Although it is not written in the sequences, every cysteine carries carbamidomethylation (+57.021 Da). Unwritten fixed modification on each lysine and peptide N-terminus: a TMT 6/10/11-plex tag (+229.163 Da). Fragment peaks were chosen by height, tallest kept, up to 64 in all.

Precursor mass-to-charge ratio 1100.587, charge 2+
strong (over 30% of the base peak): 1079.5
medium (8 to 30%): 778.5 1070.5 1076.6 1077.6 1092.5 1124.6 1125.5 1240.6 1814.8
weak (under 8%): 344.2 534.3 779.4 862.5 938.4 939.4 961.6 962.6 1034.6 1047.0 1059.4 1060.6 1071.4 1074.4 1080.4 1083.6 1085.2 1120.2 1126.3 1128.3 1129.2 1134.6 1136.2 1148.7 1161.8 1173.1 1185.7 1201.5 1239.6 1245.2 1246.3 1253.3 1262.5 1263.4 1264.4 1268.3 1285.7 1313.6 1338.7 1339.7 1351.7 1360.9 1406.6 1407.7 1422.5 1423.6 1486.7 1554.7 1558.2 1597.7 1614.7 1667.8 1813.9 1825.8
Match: RSIQ(deam)FVDWCPTGFK, probability 30%; or something unlisted, probability 70%
Explained peaks: {"778.5": "y5", "779.4": "y5 isotope", "862.5": "b5", "938.4": "y6", "939.4": "y6 isotope", "961.6": "b6", "962.6": "b6 isotope", "1076.6": "b7", "1077.6": "b7 isotope", "1092.5": "p-NH3++", "1124.6": "y7", "1239.6": "y8", "1262.5": "b8", "1338.7": "y9", "1597.7": "y11-NH3", "1614.7": "y11", "1814.8": "y13"}

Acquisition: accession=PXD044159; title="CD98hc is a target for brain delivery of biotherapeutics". Organism(s): Homo sapiens. The peptides result from digestion with trypsin. Spectra from Orbitrap Fusion, fragmentation method CID. The fragment scans are low resolution (about ±0.5 m/z).